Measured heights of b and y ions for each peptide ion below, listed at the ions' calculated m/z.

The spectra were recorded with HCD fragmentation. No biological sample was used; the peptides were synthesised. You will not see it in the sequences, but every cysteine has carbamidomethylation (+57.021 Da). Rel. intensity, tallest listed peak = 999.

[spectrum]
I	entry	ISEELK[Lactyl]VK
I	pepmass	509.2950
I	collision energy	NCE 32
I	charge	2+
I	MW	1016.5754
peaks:
(147.113, 281) (y(1)+) / (201.123, 357) (b(2)+) / (246.181, 84) (y(2)+)
(330.166, 42) (b(3)+) / (446.297, 160) (y(3)+) / (452.753, 35) (y(7)++)
(459.209, 90) (b(4)+) / (559.381, 189) (y(4)+) / (572.293, 52) (b(5)+)
(688.424, 230) (y(5)+) / (772.409, 20) (b(6)+) / (817.467, 349) (y(6)+)
(904.499, 999) (y(7)+)

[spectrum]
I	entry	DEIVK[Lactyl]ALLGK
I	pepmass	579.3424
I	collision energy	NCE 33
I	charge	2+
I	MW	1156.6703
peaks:
(147.113, 126) (y(1)+) / (204.134, 349) (y(2)+) / (245.077, 999) (b(2)+)
(317.218, 312) (y(3)+) / (351.231, 22) (y(6)++) / (358.161, 237) (b(3)+)
(400.766, 107) (y(7)++) / (430.302, 204) (y(4)+) / (457.229, 38) (b(4)+)
(457.308, 42) (y(8)++) / (501.340, 350) (y(5)+) / (657.345, 29) (b(5)+)
(701.456, 679) (y(6)+) / (728.383, 46) (b(6)+) / (800.524, 708) (y(7)+)
(841.467, 11) (b(7)+) / (913.608, 276) (y(8)+)

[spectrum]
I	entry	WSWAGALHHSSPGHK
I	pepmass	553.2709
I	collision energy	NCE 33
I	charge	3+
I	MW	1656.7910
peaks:
(147.113, 999) (y(1)+) / (274.119, 501) (b(2)+) / (284.172, 295) (y(2)+)
(438.246, 585) (y(4)+) / (443.718, 446) (y(8)++) / (525.278, 348) (y(5)+)
(564.289, 651) (y(11)++) / (599.807, 672) (y(12)++) / (612.310, 410) (y(6)+)
(692.847, 475) (y(13)++) / (736.363, 694) (y(14)++) / (749.369, 803) (y(7)+)
(886.428, 267) (y(8)+)

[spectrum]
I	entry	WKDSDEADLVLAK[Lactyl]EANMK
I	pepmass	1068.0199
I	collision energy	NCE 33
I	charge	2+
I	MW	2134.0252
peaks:
(147.113, 256) (y(1)+) / (278.153, 298) (y(2)+) / (315.182, 171) (b(2)+)
(392.196, 509) (y(3)+) / (430.208, 390) (b(3)+) / (463.233, 495) (y(4)+)
(592.276, 590) (y(5)+) / (632.267, 155) (b(5)+) / (761.310, 140) (b(6)+)
(772.386, 109) (b(13)++) / (792.392, 594) (y(6)+) / (832.347, 137) (b(7)+)
(863.429, 720) (y(7)+) / (947.374, 261) (b(8)+) / (974.980, 151) (y(17)++)
(976.513, 999) (y(8)+) / (1060.458, 264) (b(9)+) / (1075.582, 300) (y(9)+)
(1159.527, 245) (b(10)+) / (1188.666, 309) (y(10)+) / (1303.693, 371) (y(11)+)
(1374.730, 290) (y(12)+) / (1503.772, 178) (y(13)+) / (1705.831, 208) (y(15)+)
(1820.858, 208) (y(16)+)

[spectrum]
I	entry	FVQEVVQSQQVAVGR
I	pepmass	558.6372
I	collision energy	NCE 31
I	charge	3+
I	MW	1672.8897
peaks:
(175.119, 999) (y(1)+) / (232.140, 67) (y(2)+) / (247.144, 143) (b(2)+)
(331.209, 133) (y(3)+) / (375.203, 125) (b(3)+) / (402.246, 626) (y(4)+)
(501.314, 350) (y(5)+) / (504.245, 229) (b(4)+) / (536.299, 18) (y(10)++)
(603.314, 226) (b(5)+) / (629.373, 138) (y(6)+) / (702.382, 54) (b(6)+)
(757.432, 978) (y(7)+) / (830.441, 12) (b(7)+) / (844.464, 192) (y(8)+)
(917.473, 30) (b(8)+) / (972.522, 76) (y(9)+)

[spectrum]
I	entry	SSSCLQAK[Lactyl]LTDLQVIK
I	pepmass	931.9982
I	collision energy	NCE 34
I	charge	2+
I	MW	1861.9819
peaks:
(147.113, 927) (y(1)+) / (175.071, 224) (b(2)+) / (260.197, 391) (y(2)+)
(359.265, 272) (y(3)+) / (487.324, 333) (y(4)+) / (600.408, 385) (y(5)+)
(715.435, 227) (y(6)+) / (816.483, 503) (y(7)+) / (858.945, 279) (b(15)++)
(929.567, 926) (y(8)+) / (1129.683, 761) (y(9)+) / (1200.720, 999) (y(10)+)
(1328.778, 415) (y(11)+)